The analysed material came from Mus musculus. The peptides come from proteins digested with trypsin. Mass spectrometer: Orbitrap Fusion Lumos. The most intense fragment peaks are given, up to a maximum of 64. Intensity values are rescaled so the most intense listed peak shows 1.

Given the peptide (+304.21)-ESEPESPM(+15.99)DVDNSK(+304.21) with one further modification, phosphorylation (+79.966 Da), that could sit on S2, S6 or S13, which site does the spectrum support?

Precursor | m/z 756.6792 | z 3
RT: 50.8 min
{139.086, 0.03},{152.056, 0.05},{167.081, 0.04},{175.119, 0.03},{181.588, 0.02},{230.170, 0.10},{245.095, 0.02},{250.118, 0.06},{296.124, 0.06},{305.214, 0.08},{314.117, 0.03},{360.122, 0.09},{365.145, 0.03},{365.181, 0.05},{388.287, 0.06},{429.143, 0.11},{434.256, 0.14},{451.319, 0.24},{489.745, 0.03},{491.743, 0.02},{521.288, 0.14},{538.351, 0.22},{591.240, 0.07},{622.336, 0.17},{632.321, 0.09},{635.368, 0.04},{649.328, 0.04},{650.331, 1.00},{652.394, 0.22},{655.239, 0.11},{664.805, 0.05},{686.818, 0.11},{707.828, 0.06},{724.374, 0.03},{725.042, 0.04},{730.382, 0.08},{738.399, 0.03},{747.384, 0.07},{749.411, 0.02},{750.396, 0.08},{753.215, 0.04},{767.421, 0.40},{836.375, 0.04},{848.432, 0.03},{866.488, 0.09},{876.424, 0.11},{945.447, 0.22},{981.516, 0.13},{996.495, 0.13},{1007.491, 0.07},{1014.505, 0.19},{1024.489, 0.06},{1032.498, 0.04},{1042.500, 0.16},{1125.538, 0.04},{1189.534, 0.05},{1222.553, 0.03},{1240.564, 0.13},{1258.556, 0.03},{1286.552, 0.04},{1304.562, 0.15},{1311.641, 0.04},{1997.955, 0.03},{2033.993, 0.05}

site: S6 | peptide: (+304.21)-ESEPES(+79.97)PM(+15.99)DVDNSK(+304.21). S6 fits b2 at 521.288, b3 at 650.331 and b5 at 876.424; the alternative, S2, fails to. Agreement with y2 at 538.351, y3 at 652.394 and y4 at 767.421 is found for S6 but not for S13.

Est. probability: 99%
Peak assignments:
y1 +K(+304.21): 451.319
y2 +S: 538.351
y3 +N: 652.394
y4 +D: 767.421
y5 +V: 866.488
y6 +D: 981.516
b1 +(+304.21)-E: 434.256
b2 +S: 521.288
b3 +E: 650.331
b4 +P: 747.384
b5 +E: 876.424
y3-NH3: 635.368
y4-H2O: 749.411
y4-NH3: 750.396
b3-H2O: 632.321
b6-H3PO4: 945.447
b7-H3PO4: 1042.500
b8-H3PO4: 1189.534
b9-H3PO4: 1304.562
a3: 622.336
a5: 848.432
internal-PM(+15.99): 245.095
internal-PM(+15.99)D: 360.122
internal-PES(+79.97)PM(+15.99)D: 753.215
whole tag: 305.214